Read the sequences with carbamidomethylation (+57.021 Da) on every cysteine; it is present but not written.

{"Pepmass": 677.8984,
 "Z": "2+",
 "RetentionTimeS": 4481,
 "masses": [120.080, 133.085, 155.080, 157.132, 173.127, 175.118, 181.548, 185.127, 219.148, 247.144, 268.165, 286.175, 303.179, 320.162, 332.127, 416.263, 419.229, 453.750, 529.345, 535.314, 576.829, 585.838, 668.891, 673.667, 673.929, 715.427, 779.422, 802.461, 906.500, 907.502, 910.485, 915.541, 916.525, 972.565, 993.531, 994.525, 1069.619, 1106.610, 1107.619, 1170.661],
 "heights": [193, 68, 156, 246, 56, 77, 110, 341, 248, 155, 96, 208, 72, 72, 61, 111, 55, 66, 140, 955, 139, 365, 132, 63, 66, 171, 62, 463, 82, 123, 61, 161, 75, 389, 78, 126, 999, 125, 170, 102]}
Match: ALTPGLSWLLQR (confidence 99%)
Backbone bonds with an ion: 10 of 11
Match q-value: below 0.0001
Neutral mass: 1353.782 Da
Order taken from the database: A1-L2
Interpreted peaks: 155.080 is PG internal, 157.132 is a2, 175.118 is y1, 185.127 is b2, 268.165 is b3-H2O, 286.175 is b3, 303.179 is y2, 416.263 is y3, 529.345 is y4, 535.314 is y9++, 576.829 is y10-H2O++, 585.838 is y10++, 668.891 is precursor-H2O++, 715.427 is y5, 802.461 is y6, 915.541 is y7, 972.565 is y8, 1069.619 is y9, 1170.661 is y10

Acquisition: Source organism: Homo sapiens. The protease here was trypsin. Data were collected with HCD fragmentation on Orbitrap Eclipse.